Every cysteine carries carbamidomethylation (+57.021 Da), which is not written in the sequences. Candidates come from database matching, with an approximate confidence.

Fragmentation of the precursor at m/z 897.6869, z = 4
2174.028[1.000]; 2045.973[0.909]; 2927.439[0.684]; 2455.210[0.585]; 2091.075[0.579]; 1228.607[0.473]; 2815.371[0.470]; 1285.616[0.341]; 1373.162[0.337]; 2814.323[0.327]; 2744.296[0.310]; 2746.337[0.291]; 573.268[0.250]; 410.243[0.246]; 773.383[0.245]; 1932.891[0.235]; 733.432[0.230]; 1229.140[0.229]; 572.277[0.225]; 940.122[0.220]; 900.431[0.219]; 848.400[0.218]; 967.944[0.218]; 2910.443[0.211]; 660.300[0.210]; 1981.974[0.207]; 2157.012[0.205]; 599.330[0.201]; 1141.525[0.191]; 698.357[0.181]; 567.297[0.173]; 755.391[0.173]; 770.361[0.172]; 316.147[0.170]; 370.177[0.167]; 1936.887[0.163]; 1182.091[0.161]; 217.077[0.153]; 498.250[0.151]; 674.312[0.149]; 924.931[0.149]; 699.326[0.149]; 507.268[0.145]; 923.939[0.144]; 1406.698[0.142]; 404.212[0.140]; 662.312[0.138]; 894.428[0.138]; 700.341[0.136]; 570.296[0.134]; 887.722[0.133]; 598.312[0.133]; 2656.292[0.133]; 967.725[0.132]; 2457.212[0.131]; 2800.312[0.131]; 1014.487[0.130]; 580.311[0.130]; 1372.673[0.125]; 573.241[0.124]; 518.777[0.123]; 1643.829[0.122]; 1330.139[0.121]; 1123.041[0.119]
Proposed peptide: SEVACLLASSDPLAQISEDKPYAELWM[+15.9949]GTHPR
Confidence: 90%
Alternatives: none
Mods: oxidation on M27
Monoisotopic mass: 3586.7072 Da
Bond coverage: 13 of 31
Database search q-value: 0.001
Protein: Mannose-6-phosphate isomerase (Mpi, Q924M7)
Residues: 25-56
Species: Mus musculus
Order taken from the database: S1-V3, A4-C5, P12-L13, S17-L25, W26-M27, G28-R32
Fragment assignments:
b3 316.147
y8-18^2 498.250
y5 567.297
b6 660.300
b7 773.383
y7 900.431
y27^3 1014.487
y19^2 1123.041
y22^2 1285.616
y24^2 1372.673
y16 1932.891
y17-64 1981.974
y17 2045.973
y18-17 2157.012
y18 2174.028
y21 2455.210
y24 2744.296
y25 2815.371
y26-18 2910.443

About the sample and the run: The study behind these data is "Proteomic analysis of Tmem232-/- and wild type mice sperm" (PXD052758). Derived from Mus musculus. Conditions of this sample: material: sperm from caudal epididymis; time: 8 weeks old; multiplexed genotypes: Tmem232 knockout and wild type. Protein digestion was performed with trypsin. The mass spectrometer used for acquisition was timsTOF Pro. Processing: isotope clusters collapsed and converted to charge 1; other peaks left as measured.